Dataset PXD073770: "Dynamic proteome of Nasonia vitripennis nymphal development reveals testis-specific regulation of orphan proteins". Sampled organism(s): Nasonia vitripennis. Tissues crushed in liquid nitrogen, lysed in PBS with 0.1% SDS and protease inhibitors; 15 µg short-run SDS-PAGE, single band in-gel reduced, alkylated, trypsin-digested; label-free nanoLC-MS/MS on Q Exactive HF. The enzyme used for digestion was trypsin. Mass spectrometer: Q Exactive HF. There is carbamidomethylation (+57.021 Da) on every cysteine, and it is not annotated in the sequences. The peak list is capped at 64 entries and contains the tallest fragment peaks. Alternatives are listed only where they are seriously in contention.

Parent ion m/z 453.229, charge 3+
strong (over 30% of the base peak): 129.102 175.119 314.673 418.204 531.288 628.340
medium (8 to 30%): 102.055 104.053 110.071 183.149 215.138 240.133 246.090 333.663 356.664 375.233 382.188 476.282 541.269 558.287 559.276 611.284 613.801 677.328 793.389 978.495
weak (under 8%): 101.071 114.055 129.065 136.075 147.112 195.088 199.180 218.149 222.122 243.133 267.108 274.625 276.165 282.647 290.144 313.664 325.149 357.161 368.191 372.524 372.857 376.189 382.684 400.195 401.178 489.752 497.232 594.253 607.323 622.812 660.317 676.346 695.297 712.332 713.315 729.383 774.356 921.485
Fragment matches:
175.119,y1 +R
290.144,y2 +D
418.204,y3 +Q
531.288,y4 +I
628.340,y5 +P
314.673,y5(2+)
729.383,y6 +T
400.195,y3-H2O
401.178,y3-NH3
240.133,b2-H2O
368.191,b3-H2O
497.232,b4-H2O
712.332,b6-H2O
713.315,b6-NH3
356.664,b6-H2O(2+)
357.161,b6-NH3(2+)
102.055,a1
101.071,Q immonium
Rank 1: EKQENTPIQDR
How sure: 99%
Mods: none
Monoisotopic mass: 1356.6634 Da
Bond coverage: 6 of 10
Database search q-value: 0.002
Organism: Nasonia vitripennis
Neutral mass: 1356.665 Da
Likely co-fragmented peptide: IEHGKGEMTVTR (3+, m/z 453.23): b2 243.133, y2 276.165, y3 375.233, y4 476.282, y5 607.323, y7 793.389, y8 921.485